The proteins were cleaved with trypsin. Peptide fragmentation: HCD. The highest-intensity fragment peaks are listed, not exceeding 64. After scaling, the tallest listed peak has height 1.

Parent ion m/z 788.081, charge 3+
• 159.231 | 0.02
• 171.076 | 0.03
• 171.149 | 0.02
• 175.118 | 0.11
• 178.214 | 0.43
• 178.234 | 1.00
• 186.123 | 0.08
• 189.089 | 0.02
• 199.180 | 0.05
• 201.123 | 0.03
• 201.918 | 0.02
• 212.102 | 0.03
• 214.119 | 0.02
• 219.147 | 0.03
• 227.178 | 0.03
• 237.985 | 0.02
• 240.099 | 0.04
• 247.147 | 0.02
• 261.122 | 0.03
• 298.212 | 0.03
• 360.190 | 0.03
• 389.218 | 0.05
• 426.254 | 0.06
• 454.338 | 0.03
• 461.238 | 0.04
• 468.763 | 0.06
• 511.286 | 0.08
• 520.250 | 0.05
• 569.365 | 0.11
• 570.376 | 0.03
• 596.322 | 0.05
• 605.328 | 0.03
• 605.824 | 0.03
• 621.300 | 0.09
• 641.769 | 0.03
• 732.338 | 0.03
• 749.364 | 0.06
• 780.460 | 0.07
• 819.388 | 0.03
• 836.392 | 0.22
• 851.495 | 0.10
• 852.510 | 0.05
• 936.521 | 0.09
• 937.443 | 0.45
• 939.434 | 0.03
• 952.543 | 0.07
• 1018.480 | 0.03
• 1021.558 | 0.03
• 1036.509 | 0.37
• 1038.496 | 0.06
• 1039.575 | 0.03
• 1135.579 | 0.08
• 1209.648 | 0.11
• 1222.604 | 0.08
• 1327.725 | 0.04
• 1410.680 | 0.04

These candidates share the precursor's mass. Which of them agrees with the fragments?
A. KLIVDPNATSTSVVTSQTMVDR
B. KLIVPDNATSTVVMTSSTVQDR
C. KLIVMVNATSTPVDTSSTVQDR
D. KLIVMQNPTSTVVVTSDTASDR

Candidate A: KLIVDPNATSTSVVTSQTMVDR. b and y ions with a match: 18 for A, 9 for B, 2 for C and 3 for D.

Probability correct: 99%
Peak assignments:
175.12 → y1
201.12 → int VT
212.10 → int PN
389.22 → y3
426.25 → b8 2+
454.34 → b4
511.29 → b10-H2O 2+
520.25 → y4
569.37 → b5
605.33 → b12-H2O 2+
605.82 → b12-NH3 2+
621.30 → y5
732.34 → y6-NH3
749.36 → y6
780.46 → b7
836.39 → y7
851.50 → b8
937.44 → y8
952.54 → b9
1018.48 → y9-H2O
1021.56 → b10-H2O
1036.51 → y9
1039.58 → b10
1135.58 → y10
1209.65 → b12-H2O
1222.60 → y11
1410.68 → y13